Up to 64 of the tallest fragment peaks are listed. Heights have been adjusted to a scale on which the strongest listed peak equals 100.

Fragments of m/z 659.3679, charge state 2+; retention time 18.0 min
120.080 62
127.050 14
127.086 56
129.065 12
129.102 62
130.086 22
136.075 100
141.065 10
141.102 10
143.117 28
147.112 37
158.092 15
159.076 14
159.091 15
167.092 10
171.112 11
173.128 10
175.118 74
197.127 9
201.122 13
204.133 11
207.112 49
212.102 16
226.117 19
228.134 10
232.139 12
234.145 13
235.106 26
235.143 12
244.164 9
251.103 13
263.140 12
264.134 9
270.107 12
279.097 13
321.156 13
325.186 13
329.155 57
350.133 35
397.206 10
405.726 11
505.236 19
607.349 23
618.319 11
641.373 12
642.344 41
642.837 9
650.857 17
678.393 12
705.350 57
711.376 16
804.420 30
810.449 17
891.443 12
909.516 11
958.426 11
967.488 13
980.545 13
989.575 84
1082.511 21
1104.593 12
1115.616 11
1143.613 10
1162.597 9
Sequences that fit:
  [+57.0215]-RDPTLAVVAYR (favoured)
  RD[+57.0215]PTLAVVAYR (outside chance)
The site of the modification is ambiguous.
Precursor neutral mass: 1316.721 Da
Peak identities, assuming the first: {"136.075": "Y immonium", "158.092": "y(1)-NH3", "175.118": "y(1)", "321.156": "y(2)-NH3", "329.155": "b(2)", "397.206": "b(7)-NH3(2+)", "405.726": "b(7)(2+)", "607.349": "y(5)", "650.857": "p-NH3(2+)", "678.393": "y(6)", "711.376": "b(6)", "810.449": "b(7)", "909.516": "b(8)", "980.545": "b(9)", "989.575": "y(9)", "1104.593": "y(10)", "1115.616": "a(10)", "1143.613": "b(10)"}

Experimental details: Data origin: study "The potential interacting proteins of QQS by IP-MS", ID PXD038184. Source organism: Arabidopsis thaliana. The sample: material: anthers; time: flower stage 12-15; extract: immunoprecipitate. Digestion was done with trypsin. Peptides were fragmented with HCD and the spectra were recorded on LTQ.